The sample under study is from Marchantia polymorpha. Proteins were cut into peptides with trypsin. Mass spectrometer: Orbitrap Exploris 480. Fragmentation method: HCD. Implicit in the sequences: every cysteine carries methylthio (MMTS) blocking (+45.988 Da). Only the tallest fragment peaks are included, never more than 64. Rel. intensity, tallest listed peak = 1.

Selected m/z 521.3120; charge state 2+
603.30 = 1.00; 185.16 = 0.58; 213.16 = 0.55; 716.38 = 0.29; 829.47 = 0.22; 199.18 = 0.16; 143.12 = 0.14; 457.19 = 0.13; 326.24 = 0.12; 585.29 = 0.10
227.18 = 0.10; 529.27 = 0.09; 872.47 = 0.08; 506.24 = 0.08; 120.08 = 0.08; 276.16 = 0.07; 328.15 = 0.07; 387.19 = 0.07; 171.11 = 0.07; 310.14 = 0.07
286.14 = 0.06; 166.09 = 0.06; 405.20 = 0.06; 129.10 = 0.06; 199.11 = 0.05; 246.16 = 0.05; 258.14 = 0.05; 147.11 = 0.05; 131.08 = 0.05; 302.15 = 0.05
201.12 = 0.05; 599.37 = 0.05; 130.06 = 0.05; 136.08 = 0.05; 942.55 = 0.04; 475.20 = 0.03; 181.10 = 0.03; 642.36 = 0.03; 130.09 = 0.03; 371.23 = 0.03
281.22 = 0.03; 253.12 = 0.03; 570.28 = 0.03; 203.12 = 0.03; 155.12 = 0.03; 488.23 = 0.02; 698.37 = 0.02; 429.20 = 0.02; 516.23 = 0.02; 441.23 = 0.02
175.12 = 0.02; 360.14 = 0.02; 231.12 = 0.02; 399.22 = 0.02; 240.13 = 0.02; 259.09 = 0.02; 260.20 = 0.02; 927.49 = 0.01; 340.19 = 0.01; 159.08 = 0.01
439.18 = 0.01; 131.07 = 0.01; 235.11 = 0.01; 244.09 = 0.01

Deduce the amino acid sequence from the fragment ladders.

Taking the precursor at m/z 521.3120 with its charge of 2+, we get a neutral mass of 1040.609 Da.

For the y series, read from the C-terminus and start from water plus a proton (19.018):
y1 147.11: +128.09 = K
y2 276.16: +129.05 = E
y3 405.20: +129.04 = E
y4 506.24: +101.04 = T
y5 603.30: +97.06 = P
y6 716.38: +113.08 = L/I
y7 829.47: +113.09 = L/I
y8 942.55: +113.08 = L/I
Subtract the last y ion from the whole peptide (MH+): 99.07 = V

b series, read from the N-terminus, starting from a proton (1.007):
b2 213.16: +212.15 = maybe L/I + V; order not shown
b3 326.24: +113.08 = L/I

The peptide comes out as VLIIPTEEK, calculated mass 1040.612 Da. The ladders do not distinguish L from I.

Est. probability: 0.99
Peak annotations: 147.11 is y1, 276.16 is y2, 405.20 is y3, 506.24 is y4, 603.30 is y5, 302.15 is y5^2, 716.38 is y6, 829.47 is y7, 942.55 is y8, 213.16 is b2, 326.24 is b3, 129.10 is y1-H2O, 130.09 is y1-NH3, 258.14 is y2-H2O, 387.19 is y3-H2O, 488.23 is y4-H2O, 585.29 is y5-H2O, 698.37 is y6-H2O, 185.16 is a2, 181.10 is internal-PT-H2O, 199.11 is internal-PT, 199.18 is internal-LI-CO, 227.18 is internal-LI, 259.09 is internal-EE, 310.14 is internal-PTE-H2O, 328.15 is internal-PTE, 360.14 is internal-TEE, 441.23 is internal-IPTE, 457.19 is internal-PTEE
Probably mixed in: LGDIIPADAR/2 at m/z 520.79, with 171.11 is b2, 175.12 is y1, 246.16 is y2, 286.14 is b3, 399.22 is b4, 529.27 is y5, 642.36 is y6, 927.49 is y9